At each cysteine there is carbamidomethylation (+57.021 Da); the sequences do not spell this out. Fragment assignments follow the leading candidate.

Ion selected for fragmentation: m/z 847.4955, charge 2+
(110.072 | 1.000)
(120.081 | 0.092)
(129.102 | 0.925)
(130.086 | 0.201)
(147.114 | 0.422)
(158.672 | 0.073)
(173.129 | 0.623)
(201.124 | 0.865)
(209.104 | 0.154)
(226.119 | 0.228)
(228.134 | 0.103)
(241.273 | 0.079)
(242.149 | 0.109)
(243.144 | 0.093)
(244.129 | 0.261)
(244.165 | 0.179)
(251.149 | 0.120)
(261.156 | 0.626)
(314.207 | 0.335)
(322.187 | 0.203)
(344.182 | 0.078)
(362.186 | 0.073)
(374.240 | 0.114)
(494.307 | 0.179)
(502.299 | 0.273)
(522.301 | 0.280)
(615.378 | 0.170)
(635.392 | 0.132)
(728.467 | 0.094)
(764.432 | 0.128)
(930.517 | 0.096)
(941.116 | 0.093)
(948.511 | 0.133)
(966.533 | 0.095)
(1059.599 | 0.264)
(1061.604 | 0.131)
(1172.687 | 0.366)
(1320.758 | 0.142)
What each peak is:
imm. H: 110.072
y1-H2O+: 129.102
y1-NH3+: 130.086
y1+: 147.114
a2+: 173.129
b2+: 201.124
int(AH): 209.104
int(LN): 228.134
int(IGA): 242.149
y2-H2O+: 243.144
y2-NH3+: 244.129
int(HL): 251.149
y2+: 261.156
b3+: 314.207
int(LAH): 322.187
int(LET): 344.182
y3+: 374.240
a5+: 494.307
y5+: 502.299
b5+: 522.301
y6+: 615.378
b6+: 635.392
y7+: 728.467
b7+: 764.432
b9-H2O+: 948.511
b9+: 966.533
y10+: 1059.599
b10-H2O+: 1061.604
y11+: 1172.687
b13+: 1320.758
Best candidate: TVLAHLETTIIGALNK
Est. probability: 99%
Mods: none
Molecular formula: C76H132N20O23
Precursor error: -0.6 ppm
Explained intensity: 90%
Taxon: Cupriavidus necator
Order not shown by the fragments: T1-V2, A4-H5, G12-A13

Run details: Sampled organism(s): Cupriavidus necator H16. Recorded for this sample: strain: Re2058/pCB113 (derived from H16); material: promoter pull-down eluate from crude protein extract; medium: mineral salts medium with canola oil and urea; treatment: promoter DNA pull-down. Digestion: trypsin. Source instrument: Q Exactive HF. Fragment m/z values are singly charged equivalents where a charge could be assigned, and as recorded otherwise.